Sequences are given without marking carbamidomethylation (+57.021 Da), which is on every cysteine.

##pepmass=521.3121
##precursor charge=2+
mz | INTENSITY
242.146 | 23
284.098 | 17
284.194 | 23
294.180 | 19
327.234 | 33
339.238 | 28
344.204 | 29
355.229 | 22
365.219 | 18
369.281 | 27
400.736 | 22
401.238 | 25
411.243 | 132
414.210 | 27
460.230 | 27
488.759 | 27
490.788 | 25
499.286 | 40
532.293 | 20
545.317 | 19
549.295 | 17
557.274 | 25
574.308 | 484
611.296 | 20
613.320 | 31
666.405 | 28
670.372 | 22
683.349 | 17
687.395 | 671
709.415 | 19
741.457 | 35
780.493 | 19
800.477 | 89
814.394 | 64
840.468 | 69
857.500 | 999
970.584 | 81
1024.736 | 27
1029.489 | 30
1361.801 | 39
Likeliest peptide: ALGLLYHVR (0.99)
Modified residues: none
Formula: C49H80N14O11
Error: -3.3 ppm
Source protein: Coatomer subunit gamma-1 (COPG1, Q9Y678)
Protein positions: 196-204
Observed mass: 1040.610 Da
Termini: one end was not made by the enzyme
Residues whose order the peaks leave open: H7-R9
Fragment matches:
m/z 242.146: b3
m/z 284.194: int. LGL
m/z 344.204: y5 2+
m/z 355.229: b4
m/z 400.736: y6 2+
m/z 411.243: y3
m/z 414.210: int. LYH
m/z 557.274: y4-NH3
m/z 574.308: y4
m/z 670.372: y5-NH3
m/z 687.395: y5
m/z 800.477: y6
m/z 840.468: y7-NH3
m/z 857.500: y7
m/z 970.584: y8

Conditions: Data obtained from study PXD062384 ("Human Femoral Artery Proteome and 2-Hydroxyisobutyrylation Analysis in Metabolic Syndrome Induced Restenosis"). Sample source (organism): Homo sapiens. The study examines how metabolic syndrome relates to restenosis after stenting in peripheral arterial disease, profiling the proteome and lysine 2-hydroxyisobutyrylation (Khib) in human femoral artery tissue. Whole-proteome and Khib-modified peptide analyses were performed on restenotic vessels from patients with and without metabolic syndrome. Tissue ground in liquid nitrogen, lysed in Triton X-100 buffer with protease inhibitors, acetone precipitated, trypsin digested, reduced and alkylated, desalted on Strata X SPE; Khib peptide enrichment for the modification analysis; timsTOF Pro LC-MS/MS. Proteins were digested with trypsin. Run on timsTOF Pro. Fragment m/z values are singly charged equivalents where a charge could be assigned, and as recorded otherwise.